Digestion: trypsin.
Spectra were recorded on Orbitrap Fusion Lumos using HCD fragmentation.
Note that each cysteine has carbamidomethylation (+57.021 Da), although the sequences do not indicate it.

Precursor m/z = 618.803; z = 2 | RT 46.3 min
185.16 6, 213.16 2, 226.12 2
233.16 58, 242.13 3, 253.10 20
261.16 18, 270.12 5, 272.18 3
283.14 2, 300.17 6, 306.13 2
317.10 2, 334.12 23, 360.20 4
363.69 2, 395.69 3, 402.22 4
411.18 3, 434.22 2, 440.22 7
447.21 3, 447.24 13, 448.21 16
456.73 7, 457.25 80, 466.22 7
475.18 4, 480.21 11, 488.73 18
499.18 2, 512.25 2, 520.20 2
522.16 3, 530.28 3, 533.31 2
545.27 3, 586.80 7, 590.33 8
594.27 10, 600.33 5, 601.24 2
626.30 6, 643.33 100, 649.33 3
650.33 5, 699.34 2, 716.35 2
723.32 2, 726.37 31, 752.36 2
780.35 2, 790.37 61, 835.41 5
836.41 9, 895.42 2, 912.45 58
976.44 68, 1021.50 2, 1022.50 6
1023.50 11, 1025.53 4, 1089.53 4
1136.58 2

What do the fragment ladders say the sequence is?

Precursor at m/z 618.803 and 2+, hence neutral mass 1235.591 Da.

y series read C-terminus first; origin at water plus a proton (19.018):
y? 360.20: +341.18 = an unread stretch
y? 457.25: +97.05 = P
y? 643.33: +186.08 = W
y? 790.37: +147.04 = M(+15.99)
y? 976.44: +186.07 = W
y? 1089.53: +113.09 = L/I
Spacing between the final y ion and MH+: 147.07 = F

b ions: N-terminus first, starting mass one proton (1.007):
b2 261.16: +260.15 = a gap consistent with F + L/I
b3 447.24: +186.08 = W
b4 594.27: +147.03 = M(+15.99)
b5 780.35: +186.08 = W

Together the steps give FLWM(+15.99)WP(341.18 Da), with each open stretch written as its mass. L = Leu or Ile.

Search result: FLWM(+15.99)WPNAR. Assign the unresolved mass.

341.18: NAR, 341.181 by calculation
Whole peptide: calculated 1235.591 Da, measured 1235.591.

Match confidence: confident
Peak annotations:
| m/z | ion |
|---|---|
| 233.16 | a2 |
| 261.16 | b2 |
| 272.18 | int LW-CO |
| 283.14 | int PNA |
| 300.17 | int LW |
| 306.13 | int WM(+15.99)-CO |
| 334.12 | int WM(+15.99) |
| 360.20 | y3 |
| 363.69 | y6-CH4SO(2+) |
| 395.69 | y6(2+) |
| 440.22 | y4-NH3 |
| 447.21 | int LWM(+15.99) |
| 447.24 | b3 |
| 456.73 | y7-CH4SO(2+) |
| 457.25 | y4 |
| 480.21 | y7-NH3(2+) |
| 488.73 | y7(2+) |
| 520.20 | int WM(+15.99)W |
| 530.28 | b4-CH4SO |
| 545.27 | y8(2+) |
| 586.80 | parent-CH4SO(2+) |
| 594.27 | b4 |
| 626.30 | y5-NH3 |
| 643.33 | y5 |
| 726.37 | y6-CH4SO |
| 752.36 | a5 |
| 780.35 | b5 |
| 790.37 | y6 |
| 912.45 | y7-CH4SO |
| 976.44 | y7 |
| 1025.53 | y8-CH4SO |
| 1089.53 | y8 |